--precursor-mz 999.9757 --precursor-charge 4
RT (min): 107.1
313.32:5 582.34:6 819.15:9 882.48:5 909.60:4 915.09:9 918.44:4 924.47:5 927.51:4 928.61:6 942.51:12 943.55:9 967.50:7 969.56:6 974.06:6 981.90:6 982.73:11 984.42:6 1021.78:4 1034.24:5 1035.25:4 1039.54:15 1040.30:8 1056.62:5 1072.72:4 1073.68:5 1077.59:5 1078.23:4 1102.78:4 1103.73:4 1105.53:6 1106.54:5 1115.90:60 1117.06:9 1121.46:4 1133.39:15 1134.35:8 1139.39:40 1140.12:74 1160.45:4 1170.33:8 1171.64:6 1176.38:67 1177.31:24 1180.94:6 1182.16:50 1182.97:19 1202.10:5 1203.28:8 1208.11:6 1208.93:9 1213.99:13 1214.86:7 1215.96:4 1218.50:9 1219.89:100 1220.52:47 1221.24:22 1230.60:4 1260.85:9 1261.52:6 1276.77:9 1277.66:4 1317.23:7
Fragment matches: 942.51 -> y9, 1105.53 -> y10, 1220.52 -> y11, 819.15 -> y15++, 1102.78 -> y20++, 1203.28 -> y22++, 1260.85 -> y23++, 1317.23 -> y24++, 1039.54 -> y28+++, 1115.90 -> y30+++, 1139.39 -> y31+++, 1182.16 -> y32+++, 1219.89 -> y33+++, 582.34 -> b6, 882.48 -> b9, 1180.94 -> b22++, 1133.39 -> y31-H2O+++, 943.55 -> y9 isotope
Suggested sequence: LGGILQANDGNC(+71.04)HLDSNGMYTDSSNKDYPSLSQIAVK (0.65)

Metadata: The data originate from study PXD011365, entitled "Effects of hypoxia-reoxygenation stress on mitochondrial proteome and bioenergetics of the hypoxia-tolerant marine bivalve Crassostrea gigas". This one is from Magallana gigas. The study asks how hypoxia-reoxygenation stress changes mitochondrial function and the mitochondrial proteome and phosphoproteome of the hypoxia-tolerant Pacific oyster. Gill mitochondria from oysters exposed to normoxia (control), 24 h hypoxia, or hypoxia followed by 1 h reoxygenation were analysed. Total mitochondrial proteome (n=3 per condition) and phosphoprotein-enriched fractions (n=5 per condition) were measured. Sample conditions: material: gill mitochondria; extract: phosphoprotein-enriched mitochondrial proteins. Digestion protease: trypsin. Fragmentation: CID. MS2 resolution: low (0.5 m/z tolerance).